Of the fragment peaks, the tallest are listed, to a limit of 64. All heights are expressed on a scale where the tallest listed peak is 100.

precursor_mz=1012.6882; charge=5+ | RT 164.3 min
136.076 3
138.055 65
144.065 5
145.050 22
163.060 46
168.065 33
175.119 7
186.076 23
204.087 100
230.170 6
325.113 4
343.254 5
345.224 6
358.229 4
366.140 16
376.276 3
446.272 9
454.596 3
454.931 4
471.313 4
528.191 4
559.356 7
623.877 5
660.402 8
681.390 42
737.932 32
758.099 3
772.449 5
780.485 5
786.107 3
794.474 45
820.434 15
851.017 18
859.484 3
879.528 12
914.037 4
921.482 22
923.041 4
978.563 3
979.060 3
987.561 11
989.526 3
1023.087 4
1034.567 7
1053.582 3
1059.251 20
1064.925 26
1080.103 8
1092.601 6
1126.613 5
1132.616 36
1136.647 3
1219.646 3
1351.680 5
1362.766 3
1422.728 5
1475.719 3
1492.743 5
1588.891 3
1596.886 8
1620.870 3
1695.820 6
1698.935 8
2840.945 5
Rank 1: [+229.1629]-LSLHRPALEDLLLGSEAN[+1864.6342]LTC[+57.0215]TLTGLR isolated at M+2 (confidence 90%)
Modifications: a TMT 6/10/11-plex tag on the N-terminus, an N-glycan of composition HexNAc2Hex9 on N18 and carbamidomethylation on C21 | Calculated monoisotopic mass: 5056.3881 Da | Bond coverage: 18 of 26 | Observed mass: 5058.405 Da (M+2 peak)
Peak annotations: [(138.06, "oxonium HexNAc fragment"), (144.07, "oxonium HexNAc fragment"), (168.07, "oxonium HexNAc-2H2O"), (175.12, "y1"), (186.08, "oxonium HexNAc-H2O"), (204.09, "oxonium HexNAc"), (230.17, "tag ion"), (343.25, "b1"), (345.22, "y3"), (366.14, "oxonium HexHexNAc"), (446.27, "y4"), (454.60, "b10+++"), (454.93, "b10+++ iso1"), (528.19, "oxonium Hex2HexNAc"), (559.36, "y5"), (623.88, "b9++"), (660.40, "y6"), (681.39, "b10++"), (737.93, "b11++"), (758.10, "b19+++"), (794.47, "b12++"), (820.43, "y7"), (851.02, "b13++"), (879.53, "b14++"), (914.04, "b15-H2O++"), (921.48, "y8"), (923.04, "b15++"), (978.56, "b16-H2O++"), (979.06, "b16-H2O++ iso1"), (987.56, "b16++"), (1023.09, "b17++"), (1034.57, "y9"), (1064.93, "Y0+++"), (1080.10, "b18++"), (1132.62, "Y1+++"), (1136.65, "b19++"), (1219.65, "y11"), (1475.72, "y14-NH3"), (1492.74, "y14"), (1596.89, "Y0++")]

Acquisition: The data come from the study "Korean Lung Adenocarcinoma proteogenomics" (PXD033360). The analysed material came from Homo sapiens. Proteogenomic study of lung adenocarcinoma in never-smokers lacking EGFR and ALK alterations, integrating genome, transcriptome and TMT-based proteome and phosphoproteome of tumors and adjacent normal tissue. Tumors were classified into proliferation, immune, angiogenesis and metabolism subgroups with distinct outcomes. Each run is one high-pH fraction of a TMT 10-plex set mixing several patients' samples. Experimental condition: material: lung tissue; clinical group: never-smoker lung adenocarcinoma without EGFR or ALK alteration; extract: tryptic peptides, high-pH reversed-phase fraction, global proteome; fraction: 10. The sample was digested using trypsin. Mass spectrometer: Q Exactive. Fragmentation method: HCD.